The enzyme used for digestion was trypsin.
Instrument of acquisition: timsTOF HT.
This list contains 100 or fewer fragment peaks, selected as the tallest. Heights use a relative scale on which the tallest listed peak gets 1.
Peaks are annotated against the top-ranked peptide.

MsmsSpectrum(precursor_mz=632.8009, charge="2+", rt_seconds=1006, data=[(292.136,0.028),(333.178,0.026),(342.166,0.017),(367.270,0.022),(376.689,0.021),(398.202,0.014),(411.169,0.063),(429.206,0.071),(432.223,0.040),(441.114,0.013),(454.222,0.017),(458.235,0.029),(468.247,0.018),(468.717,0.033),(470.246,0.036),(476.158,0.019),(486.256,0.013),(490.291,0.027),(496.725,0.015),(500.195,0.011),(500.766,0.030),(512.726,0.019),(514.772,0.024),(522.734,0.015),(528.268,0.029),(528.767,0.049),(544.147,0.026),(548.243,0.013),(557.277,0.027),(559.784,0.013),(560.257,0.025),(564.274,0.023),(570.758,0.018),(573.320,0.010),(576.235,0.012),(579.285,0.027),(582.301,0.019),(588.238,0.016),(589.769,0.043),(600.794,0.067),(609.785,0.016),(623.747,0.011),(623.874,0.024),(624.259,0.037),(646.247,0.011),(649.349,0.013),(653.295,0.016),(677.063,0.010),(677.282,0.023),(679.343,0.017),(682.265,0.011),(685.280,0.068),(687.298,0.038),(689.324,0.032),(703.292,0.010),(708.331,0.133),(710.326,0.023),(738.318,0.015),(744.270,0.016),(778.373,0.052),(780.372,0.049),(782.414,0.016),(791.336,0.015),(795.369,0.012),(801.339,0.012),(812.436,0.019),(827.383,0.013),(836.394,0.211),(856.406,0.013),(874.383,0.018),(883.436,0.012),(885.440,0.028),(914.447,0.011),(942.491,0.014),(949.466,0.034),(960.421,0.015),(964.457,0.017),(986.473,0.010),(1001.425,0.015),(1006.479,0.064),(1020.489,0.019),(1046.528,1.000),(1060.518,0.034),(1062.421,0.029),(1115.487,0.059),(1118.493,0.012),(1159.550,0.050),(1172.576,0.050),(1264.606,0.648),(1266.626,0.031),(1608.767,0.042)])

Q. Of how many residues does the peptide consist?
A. Residues: 12.

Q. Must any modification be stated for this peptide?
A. Yep: oxidation on M1.

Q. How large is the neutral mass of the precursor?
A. The calculation (m/z − 1.00728) × 2 returns 1263.587 Da.

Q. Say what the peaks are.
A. 432.22: y4 | 579.29: y5 | 708.33: y6 | 836.39: y8 | 949.47: y9 | 1046.53: y10 | 557.28: b6 | 1264.61: prec | 468.25: int. PLGAE

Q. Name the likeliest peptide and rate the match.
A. M[+15.9949]APLGAEFREGA (prob. 99%)

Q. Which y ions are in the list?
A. y4, y5, y6, y8, y9 and y10.

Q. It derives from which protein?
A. Apolipoprotein A-I (APOA1, P18648), residues 142 to 153; number of other genes with the same peptide: 4.